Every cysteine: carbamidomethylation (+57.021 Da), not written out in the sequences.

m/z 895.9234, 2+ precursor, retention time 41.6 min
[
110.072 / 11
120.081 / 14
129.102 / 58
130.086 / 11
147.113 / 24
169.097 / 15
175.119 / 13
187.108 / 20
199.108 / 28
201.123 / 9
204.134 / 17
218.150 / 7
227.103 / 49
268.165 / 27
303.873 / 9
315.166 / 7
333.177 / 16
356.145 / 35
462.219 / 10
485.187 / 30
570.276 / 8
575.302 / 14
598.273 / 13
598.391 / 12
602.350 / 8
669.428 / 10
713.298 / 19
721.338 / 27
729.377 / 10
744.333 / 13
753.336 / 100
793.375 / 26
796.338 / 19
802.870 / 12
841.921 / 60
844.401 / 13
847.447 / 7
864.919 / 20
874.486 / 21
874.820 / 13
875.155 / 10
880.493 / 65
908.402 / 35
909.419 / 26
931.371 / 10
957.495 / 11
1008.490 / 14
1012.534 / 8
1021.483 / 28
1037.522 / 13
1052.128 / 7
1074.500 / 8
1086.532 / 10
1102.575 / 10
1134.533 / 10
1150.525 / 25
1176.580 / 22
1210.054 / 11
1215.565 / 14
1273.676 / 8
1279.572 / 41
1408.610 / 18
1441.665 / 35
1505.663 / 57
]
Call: VSVPEEELDAM[Oxidation]LQ[Deamidated]EGK - firm, 99%
Chemical formula: C75H123N17O31S
Monoisotopic mass: 1789.8292 Da
Matched intensity: 64%
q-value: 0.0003
Protein's organism: Homo sapiens
Precursor neutral mass: 1789.832 Da
Order not fixed by the main ion series: V1-S2, A10-M11
Identified fragments: y1-18 at 129.102; y1-17 at 130.086; y1 at 147.113; b2-18 at 169.097; b2 at 187.108; internal-PE-28 at 199.108; y2 at 204.134; internal-PE at 227.103; b3-18 at 268.165; y3-18 at 315.166; y3 at 333.177; internal-PEE at 356.145; y4 at 462.219; internal-PEEE at 485.187; y5 at 575.302; internal-PEEEL at 598.273; internal-PEEELD at 713.298; y13-64^2 at 721.338; y7-64 at 729.377; y13-18^2 at 744.333; y13^2 at 753.336; y7 at 793.375; y14^2 at 802.870; y8-64 at 844.401; y8 at 908.402; y9 at 1021.483; y10-64 at 1086.532; y10 at 1150.525; y11-64 at 1215.565; y11 at 1279.572; y12 at 1408.610; y13-64 at 1441.665; y13 at 1505.663

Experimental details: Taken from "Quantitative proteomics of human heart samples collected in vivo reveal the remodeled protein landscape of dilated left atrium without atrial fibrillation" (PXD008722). The biological source of the sample is Homo sapiens. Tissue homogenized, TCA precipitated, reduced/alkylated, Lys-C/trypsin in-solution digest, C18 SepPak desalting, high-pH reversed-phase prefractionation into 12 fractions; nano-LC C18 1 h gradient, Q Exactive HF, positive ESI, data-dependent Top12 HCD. Sample details: material: right atrium biopsy; clinical group: mitral valve regurgitation; fraction: 6. Enzyme: trypsin. Precursor fragmentation: HCD.